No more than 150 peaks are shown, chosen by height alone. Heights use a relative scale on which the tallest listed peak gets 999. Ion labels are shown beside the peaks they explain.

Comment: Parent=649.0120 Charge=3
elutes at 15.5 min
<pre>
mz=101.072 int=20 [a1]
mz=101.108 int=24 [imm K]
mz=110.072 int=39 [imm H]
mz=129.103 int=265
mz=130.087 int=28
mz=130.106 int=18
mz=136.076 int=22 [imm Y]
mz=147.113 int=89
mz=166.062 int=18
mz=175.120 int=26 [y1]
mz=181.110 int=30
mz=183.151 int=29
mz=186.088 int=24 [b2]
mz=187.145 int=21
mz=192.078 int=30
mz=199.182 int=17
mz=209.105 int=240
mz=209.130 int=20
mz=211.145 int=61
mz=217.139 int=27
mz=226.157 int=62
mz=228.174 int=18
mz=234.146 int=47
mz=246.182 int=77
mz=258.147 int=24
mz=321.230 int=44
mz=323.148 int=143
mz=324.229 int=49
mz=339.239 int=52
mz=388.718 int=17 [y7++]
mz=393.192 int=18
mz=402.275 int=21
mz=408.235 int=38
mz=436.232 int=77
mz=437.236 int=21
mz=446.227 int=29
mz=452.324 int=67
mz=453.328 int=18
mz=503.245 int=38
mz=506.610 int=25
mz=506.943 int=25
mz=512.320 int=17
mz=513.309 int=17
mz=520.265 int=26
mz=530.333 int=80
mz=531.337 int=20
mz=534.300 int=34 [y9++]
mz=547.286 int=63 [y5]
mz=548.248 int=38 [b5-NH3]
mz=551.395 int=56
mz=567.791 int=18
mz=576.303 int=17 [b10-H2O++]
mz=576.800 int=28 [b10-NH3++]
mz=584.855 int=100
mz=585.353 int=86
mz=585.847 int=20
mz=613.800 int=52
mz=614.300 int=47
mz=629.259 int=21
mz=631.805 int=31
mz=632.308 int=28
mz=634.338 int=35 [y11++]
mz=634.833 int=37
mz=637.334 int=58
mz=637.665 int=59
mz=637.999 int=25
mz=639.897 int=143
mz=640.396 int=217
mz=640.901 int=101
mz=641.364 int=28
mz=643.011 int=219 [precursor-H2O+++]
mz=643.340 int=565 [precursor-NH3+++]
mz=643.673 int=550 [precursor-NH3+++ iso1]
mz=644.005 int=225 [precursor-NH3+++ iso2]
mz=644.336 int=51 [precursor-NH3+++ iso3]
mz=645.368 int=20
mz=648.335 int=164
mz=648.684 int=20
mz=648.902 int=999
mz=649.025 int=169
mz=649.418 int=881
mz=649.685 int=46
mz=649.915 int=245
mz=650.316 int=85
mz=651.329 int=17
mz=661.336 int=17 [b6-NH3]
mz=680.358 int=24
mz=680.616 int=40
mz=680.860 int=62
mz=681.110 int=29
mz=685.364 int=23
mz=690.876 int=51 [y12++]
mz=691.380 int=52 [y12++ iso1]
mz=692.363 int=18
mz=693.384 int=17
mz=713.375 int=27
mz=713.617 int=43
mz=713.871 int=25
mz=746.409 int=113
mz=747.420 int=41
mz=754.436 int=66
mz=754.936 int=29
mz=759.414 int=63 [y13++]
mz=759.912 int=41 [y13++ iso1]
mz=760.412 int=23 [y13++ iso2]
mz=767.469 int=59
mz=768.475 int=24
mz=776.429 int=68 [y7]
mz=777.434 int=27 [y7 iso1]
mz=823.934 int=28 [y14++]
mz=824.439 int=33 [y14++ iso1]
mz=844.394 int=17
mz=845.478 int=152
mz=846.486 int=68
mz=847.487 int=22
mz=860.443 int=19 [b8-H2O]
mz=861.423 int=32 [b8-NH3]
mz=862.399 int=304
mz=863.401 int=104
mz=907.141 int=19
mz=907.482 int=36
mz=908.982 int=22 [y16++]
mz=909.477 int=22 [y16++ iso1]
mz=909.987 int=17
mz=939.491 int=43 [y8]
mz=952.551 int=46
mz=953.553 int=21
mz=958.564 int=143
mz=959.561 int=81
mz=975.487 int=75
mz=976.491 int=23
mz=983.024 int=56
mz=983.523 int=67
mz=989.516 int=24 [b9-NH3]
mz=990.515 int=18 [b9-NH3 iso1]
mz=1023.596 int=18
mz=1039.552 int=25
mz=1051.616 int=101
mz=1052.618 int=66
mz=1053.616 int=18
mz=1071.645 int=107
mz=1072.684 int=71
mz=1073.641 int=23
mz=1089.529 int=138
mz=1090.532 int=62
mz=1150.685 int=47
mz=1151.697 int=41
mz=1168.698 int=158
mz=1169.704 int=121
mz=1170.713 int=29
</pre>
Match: QGLEHLAEKYKTGESVR
P(correct): 99%
PTMs: none
Chemical formula: C84H137N25O28
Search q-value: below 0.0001
Species: Acididesulfobacillus acetoxydans
Measured neutral mass: 1944.014 Da
Order not fixed by the main ion series: A7-E8, K11-T12, G13-V16
Further peaks fit a co-eluting peptide: KPLLVTDQGVVK [z=2] - y1 (147.113), b2 (226.157), y2 (246.182), b3 (339.239), y4 (402.275), b4 (452.324), y5 (530.333), b5 (551.395), y7 (746.409), b7 (767.469), y8 (845.478), b9 (952.551), y9 (958.564), b10 (1051.616), y10 (1071.645), b11 (1150.685), y11 (1168.698)

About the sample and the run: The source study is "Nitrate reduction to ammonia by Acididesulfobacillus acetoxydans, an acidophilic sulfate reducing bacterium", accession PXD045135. The specimen is from Acididesulfobacillus acetoxydans. The sample: strain: DSM 29876; material: cells; medium: anoxic basal medium with glycerol and yeast extract; time: mid-exponential phase; treatment: sulfate as electron acceptor (20 mM sulfate). Digested with trypsin. Which instrument and fragmentation? Orbitrap Exploris 480 and HCD.